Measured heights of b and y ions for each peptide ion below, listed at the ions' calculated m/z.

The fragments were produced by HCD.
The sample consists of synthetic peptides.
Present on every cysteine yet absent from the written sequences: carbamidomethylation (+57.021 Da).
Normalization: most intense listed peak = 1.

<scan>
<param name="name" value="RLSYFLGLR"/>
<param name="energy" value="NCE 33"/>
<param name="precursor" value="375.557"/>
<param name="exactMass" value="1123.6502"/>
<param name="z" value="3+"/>
<peakList>
<Peak mz="175.119" I="0.87" ion="y1"/>
<Peak mz="270.192" I="0.10" ion="b2"/>
<Peak mz="288.203" I="0.09" ion="y2"/>
<Peak mz="345.224" I="1.00" ion="y3"/>
<Peak mz="357.224" I="0.38" ion="b3"/>
<Peak mz="458.309" I="0.64" ion="y4"/>
<Peak mz="520.288" I="0.61" ion="b4"/>
<Peak mz="605.377" I="0.11" ion="y5"/>
<Peak mz="667.356" I="0.29" ion="b5"/>
</peakList>
</scan>

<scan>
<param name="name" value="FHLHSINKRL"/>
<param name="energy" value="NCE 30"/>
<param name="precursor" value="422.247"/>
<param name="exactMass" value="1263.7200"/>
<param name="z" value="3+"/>
<peakList>
<Peak mz="132.102" I="0.08" ion="y1"/>
<Peak mz="208.653" I="0.02" ion="y3(2+)"/>
<Peak mz="265.674" I="0.07" ion="y4(2+)"/>
<Peak mz="268.142" I="0.21" ion="b4(2+)"/>
<Peak mz="285.135" I="0.69" ion="b2"/>
<Peak mz="288.203" I="0.06" ion="y2"/>
<Peak mz="311.658" I="0.17" ion="b5(2+)"/>
<Peak mz="322.216" I="0.04" ion="y5(2+)"/>
<Peak mz="365.732" I="0.19" ion="y6(2+)"/>
<Peak mz="398.219" I="0.18" ion="b3"/>
<Peak mz="416.298" I="0.19" ion="y3"/>
<Peak mz="434.262" I="0.72" ion="y7(2+)"/>
<Peak mz="489.269" I="0.01" ion="b8(2+)"/>
<Peak mz="490.804" I="0.64" ion="y8(2+)"/>
<Peak mz="530.341" I="1.00" ion="y4"/>
<Peak mz="535.278" I="0.11" ion="b4"/>
<Peak mz="559.333" I="0.57" ion="y9(2+)"/>
<Peak mz="622.310" I="0.12" ion="b5"/>
<Peak mz="643.425" I="0.25" ion="y5"/>
<Peak mz="730.457" I="0.58" ion="y6"/>
<Peak mz="867.516" I="0.23" ion="y7"/>
<Peak mz="980.600" I="0.03" ion="y8"/>
</peakList>
</scan>

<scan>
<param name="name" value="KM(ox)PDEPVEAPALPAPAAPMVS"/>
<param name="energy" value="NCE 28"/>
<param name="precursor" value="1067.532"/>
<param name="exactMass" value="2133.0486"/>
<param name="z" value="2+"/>
<peakList>
<Peak mz="205.118" I="0.06" ion="y2"/>
<Peak mz="276.138" I="0.04" ion="b2"/>
<Peak mz="336.159" I="0.03" ion="y3"/>
<Peak mz="433.212" I="1.00" ion="y4"/>
<Peak mz="488.217" I="0.03" ion="b4"/>
<Peak mz="504.249" I="0.18" ion="y5"/>
<Peak mz="555.760" I="0.02" ion="b10(2+)"/>
<Peak mz="591.279" I="0.05" ion="b11(2+)"/>
<Peak mz="617.260" I="0.08" ion="b5"/>
<Peak mz="647.821" I="0.08" ion="b12(2+)"/>
<Peak mz="672.339" I="0.54" ion="y7"/>
<Peak mz="696.347" I="0.04" ion="b13(2+)"/>
<Peak mz="731.866" I="0.11" ion="b14(2+)"/>
<Peak mz="743.376" I="0.04" ion="y8"/>
<Peak mz="780.392" I="0.05" ion="b15(2+)"/>
<Peak mz="813.381" I="0.05" ion="b7"/>
<Peak mz="815.911" I="0.10" ion="b16(2+)"/>
<Peak mz="840.428" I="0.49" ion="y9"/>
<Peak mz="851.429" I="0.20" ion="b17(2+)"/>
<Peak mz="899.956" I="0.06" ion="b18(2+)"/>
<Peak mz="942.424" I="0.11" ion="b8"/>
<Peak mz="953.512" I="0.06" ion="y10"/>
<Peak mz="965.476" I="0.05" ion="b19(2+)"/>
<Peak mz="1013.461" I="0.30" ion="b9"/>
<Peak mz="1015.010" I="0.05" ion="b20(2+)"/>
<Peak mz="1110.514" I="0.01" ion="b10"/>
<Peak mz="1121.602" I="0.15" ion="y12"/>
<Peak mz="1181.551" I="0.08" ion="b11"/>
<Peak mz="1192.639" I="0.03" ion="y13"/>
<Peak mz="1294.635" I="0.41" ion="b12"/>
<Peak mz="1462.725" I="0.13" ion="b14"/>
<Peak mz="1701.852" I="0.02" ion="b17"/>
</peakList>
</scan>

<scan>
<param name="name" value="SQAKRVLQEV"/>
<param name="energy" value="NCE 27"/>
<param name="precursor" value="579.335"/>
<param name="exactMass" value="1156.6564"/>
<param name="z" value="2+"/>
<peakList>
<Peak mz="118.086" I="0.05" ion="y1"/>
<Peak mz="216.098" I="0.45" ion="b2"/>
<Peak mz="247.129" I="0.07" ion="y2"/>
<Peak mz="287.135" I="0.15" ion="b3"/>
<Peak mz="375.187" I="0.14" ion="y3"/>
<Peak mz="456.275" I="0.29" ion="b8(2+)"/>
<Peak mz="471.790" I="0.20" ion="y8(2+)"/>
<Peak mz="520.796" I="1.00" ion="b9(2+)"/>
<Peak mz="535.819" I="0.09" ion="y9(2+)"/>
<Peak mz="571.331" I="0.34" ion="b5"/>
<Peak mz="670.399" I="0.09" ion="b6"/>
<Peak mz="743.441" I="0.18" ion="y6"/>
<Peak mz="783.484" I="0.43" ion="b7"/>
<Peak mz="871.536" I="0.21" ion="y7"/>
<Peak mz="911.542" I="0.26" ion="b8"/>
<Peak mz="942.573" I="0.51" ion="y8"/>
</peakList>
</scan>

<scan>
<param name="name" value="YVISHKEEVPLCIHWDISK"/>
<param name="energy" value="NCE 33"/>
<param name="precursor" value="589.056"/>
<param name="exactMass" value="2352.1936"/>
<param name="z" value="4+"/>
<peakList>
<Peak mz="147.113" I="0.35" ion="y1"/>
<Peak mz="234.145" I="0.44" ion="y2"/>
<Peak mz="263.139" I="0.59" ion="b2"/>
<Peak mz="347.229" I="0.32" ion="y3"/>
<Peak mz="393.201" I="0.20" ion="y6(2+)"/>
<Peak mz="423.553" I="0.16" ion="y10(3+)"/>
<Peak mz="449.743" I="0.04" ion="y7(2+)"/>
<Peak mz="462.256" I="0.14" ion="y4"/>
<Peak mz="463.255" I="0.09" ion="b4"/>
<Peak mz="493.751" I="0.04" ion="b8(2+)"/>
<Peak mz="529.758" I="0.15" ion="y8(2+)"/>
<Peak mz="543.285" I="0.09" ion="b9(2+)"/>
<Peak mz="585.303" I="0.10" ion="y14(3+)"/>
<Peak mz="586.300" I="0.05" ion="y9(2+)"/>
<Peak mz="630.989" I="0.31" ion="y15(3+)"/>
<Peak mz="631.322" I="0.37" ion="b15(3+)"/>
<Peak mz="634.826" I="1.00" ion="y10(2+)"/>
<Peak mz="648.335" I="0.45" ion="y5"/>
<Peak mz="660.000" I="0.34" ion="y16(3+)"/>
<Peak mz="684.361" I="0.11" ion="y11(2+)"/>
<Peak mz="697.695" I="0.52" ion="y17(3+)"/>
<Peak mz="730.717" I="0.23" ion="y18(3+)"/>
<Peak mz="785.394" I="0.58" ion="y6"/>
<Peak mz="813.403" I="0.10" ion="y13(2+)"/>
<Peak mz="877.451" I="0.22" ion="y14(2+)"/>
<Peak mz="898.478" I="0.18" ion="y7"/>
<Peak mz="945.980" I="0.03" ion="y15(2+)"/>
<Peak mz="946.480" I="0.03" ion="b15(2+)"/>
<Peak mz="989.496" I="0.03" ion="y16(2+)"/>
<Peak mz="1058.509" I="0.37" ion="y8"/>
<Peak mz="1060.535" I="0.08" ion="b17(2+)"/>
<Peak mz="1085.563" I="0.08" ion="b9"/>
<Peak mz="1171.593" I="0.13" ion="y9"/>
<Peak mz="1268.646" I="0.26" ion="y10"/>
</peakList>
</scan>

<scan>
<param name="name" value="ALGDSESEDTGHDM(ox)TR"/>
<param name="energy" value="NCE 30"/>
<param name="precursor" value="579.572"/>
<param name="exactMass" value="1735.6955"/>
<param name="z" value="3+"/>
<peakList>
<Peak mz="175.119" I="0.10" ion="y1"/>
<Peak mz="185.128" I="0.31" ion="b2"/>
<Peak mz="242.150" I="0.05" ion="b3"/>
<Peak mz="276.167" I="0.02" ion="y2"/>
<Peak mz="357.177" I="0.03" ion="b4"/>
<Peak mz="366.658" I="0.01" ion="y6(2+)"/>
<Peak mz="417.182" I="0.03" ion="y7(2+)"/>
<Peak mz="423.202" I="0.04" ion="y3"/>
<Peak mz="474.696" I="0.04" ion="y8(2+)"/>
<Peak mz="538.229" I="0.11" ion="y4"/>
<Peak mz="539.217" I="0.06" ion="y9(2+)"/>
<Peak mz="573.251" I="0.03" ion="b6"/>
<Peak mz="582.733" I="0.21" ion="y10(2+)"/>
<Peak mz="647.254" I="0.13" ion="y11(2+)"/>
<Peak mz="675.288" I="0.06" ion="y5"/>
<Peak mz="690.770" I="0.27" ion="y12(2+)"/>
<Peak mz="732.309" I="0.10" ion="y6"/>
<Peak mz="748.284" I="0.12" ion="y13(2+)"/>
<Peak mz="776.794" I="1.00" ion="y14(2+)"/>
<Peak mz="833.336" I="0.12" ion="y15(2+)"/>
<Peak mz="833.357" I="0.12" ion="y7"/>
<Peak mz="948.384" I="0.06" ion="y8"/>
<Peak mz="1077.427" I="0.02" ion="y9"/>
<Peak mz="1164.459" I="0.05" ion="y10"/>
</peakList>
</scan>

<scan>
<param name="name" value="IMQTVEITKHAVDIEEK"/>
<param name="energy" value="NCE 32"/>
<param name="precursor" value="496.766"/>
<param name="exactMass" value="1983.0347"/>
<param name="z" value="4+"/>
<peakList>
<Peak mz="147.113" I="0.73" ion="y1"/>
<Peak mz="245.132" I="0.27" ion="b2"/>
<Peak mz="276.155" I="0.46" ion="y2"/>
<Peak mz="373.190" I="0.11" ion="b3"/>
<Peak mz="405.198" I="0.17" ion="y3"/>
<Peak mz="428.238" I="0.12" ion="y11(3+)"/>
<Peak mz="470.740" I="0.54" ion="y8(2+)"/>
<Peak mz="474.238" I="0.19" ion="b4"/>
<Peak mz="504.275" I="0.11" ion="y13(3+)"/>
<Peak mz="518.282" I="0.41" ion="y4"/>
<Peak mz="534.788" I="0.10" ion="y9(2+)"/>
<Peak mz="537.958" I="0.07" ion="y14(3+)"/>
<Peak mz="573.307" I="0.08" ion="b5"/>
<Peak mz="580.644" I="0.07" ion="y15(3+)"/>
<Peak mz="585.312" I="0.64" ion="y10(2+)"/>
<Peak mz="591.321" I="0.80" ion="b10(2+)"/>
<Peak mz="624.324" I="0.39" ion="y16(3+)"/>
<Peak mz="633.309" I="0.44" ion="y5"/>
<Peak mz="641.854" I="0.48" ion="y11(2+)"/>
<Peak mz="702.349" I="0.09" ion="b6"/>
<Peak mz="706.375" I="0.98" ion="y12(2+)"/>
<Peak mz="732.377" I="0.29" ion="y6"/>
<Peak mz="755.909" I="0.51" ion="y13(2+)"/>
<Peak mz="803.415" I="0.50" ion="y7"/>
<Peak mz="806.433" I="1.00" ion="y14(2+)"/>
<Peak mz="870.462" I="0.15" ion="y15(2+)"/>
<Peak mz="940.473" I="0.43" ion="y8"/>
</peakList>
</scan>

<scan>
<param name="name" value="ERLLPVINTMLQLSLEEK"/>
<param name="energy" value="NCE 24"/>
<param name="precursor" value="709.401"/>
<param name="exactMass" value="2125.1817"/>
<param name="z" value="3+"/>
<peakList>
<Peak mz="147.113" I="0.04" ion="y1"/>
<Peak mz="405.198" I="0.03" ion="y3"/>
<Peak mz="411.266" I="0.03" ion="b7(2+)"/>
<Peak mz="468.287" I="0.04" ion="b8(2+)"/>
<Peak mz="512.319" I="0.02" ion="b4"/>
<Peak mz="518.811" I="0.08" ion="b9(2+)"/>
<Peak mz="596.318" I="0.03" ion="y10(2+)"/>
<Peak mz="605.314" I="0.07" ion="y5"/>
<Peak mz="704.903" I="0.03" ion="b12(2+)"/>
<Peak mz="708.440" I="0.07" ion="b6"/>
<Peak mz="709.882" I="1.00" ion="y12(2+)"/>
<Peak mz="718.398" I="0.05" ion="y6"/>
<Peak mz="821.524" I="0.05" ion="b7"/>
<Peak mz="846.457" I="0.07" ion="y7"/>
<Peak mz="959.541" I="0.08" ion="y8"/>
<Peak mz="1036.615" I="0.03" ion="b9"/>
<Peak mz="1090.581" I="0.04" ion="y9"/>
<Peak mz="1167.655" I="0.03" ion="b10"/>
<Peak mz="1305.672" I="0.03" ion="y11"/>
</peakList>
</scan>

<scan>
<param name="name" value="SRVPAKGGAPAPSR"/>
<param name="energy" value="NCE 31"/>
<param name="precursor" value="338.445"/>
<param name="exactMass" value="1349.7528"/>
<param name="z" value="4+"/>
<peakList>
<Peak mz="175.119" I="0.59" ion="y1"/>
<Peak mz="180.106" I="0.22" ion="y3(2+)"/>
<Peak mz="244.140" I="0.15" ion="b2"/>
<Peak mz="262.151" I="0.26" ion="y2"/>
<Peak mz="343.209" I="0.23" ion="b3"/>
<Peak mz="356.690" I="0.18" ion="y8(2+)"/>
<Peak mz="359.204" I="1.00" ion="y3"/>
<Peak mz="412.741" I="0.43" ion="b9(2+)"/>
<Peak mz="430.241" I="0.06" ion="y4"/>
<Peak mz="511.299" I="0.29" ion="b5"/>
<Peak mz="639.394" I="0.09" ion="b6"/>
</peakList>
</scan>

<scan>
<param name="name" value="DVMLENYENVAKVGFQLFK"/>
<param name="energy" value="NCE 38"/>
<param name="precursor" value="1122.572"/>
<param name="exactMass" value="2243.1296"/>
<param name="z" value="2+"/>
<peakList>
<Peak mz="147.113" I="0.15" ion="y1"/>
<Peak mz="215.103" I="1.00" ion="b2"/>
<Peak mz="294.181" I="0.28" ion="y2"/>
<Peak mz="346.143" I="0.59" ion="b3"/>
<Peak mz="407.265" I="0.09" ion="y3"/>
<Peak mz="459.227" I="0.10" ion="b4"/>
<Peak mz="535.324" I="0.07" ion="y4"/>
<Peak mz="588.270" I="0.07" ion="b5"/>
<Peak mz="682.392" I="0.04" ion="y5"/>
<Peak mz="739.414" I="0.25" ion="y6"/>
<Peak mz="838.482" I="0.18" ion="y7"/>
<Peak mz="865.376" I="0.04" ion="b7"/>
<Peak mz="966.577" I="0.10" ion="y8"/>
<Peak mz="994.419" I="0.04" ion="b8"/>
<Peak mz="1037.614" I="0.14" ion="y9"/>
<Peak mz="1250.726" I="0.05" ion="y11"/>
<Peak mz="1379.768" I="0.04" ion="y12"/>
</peakList>
</scan>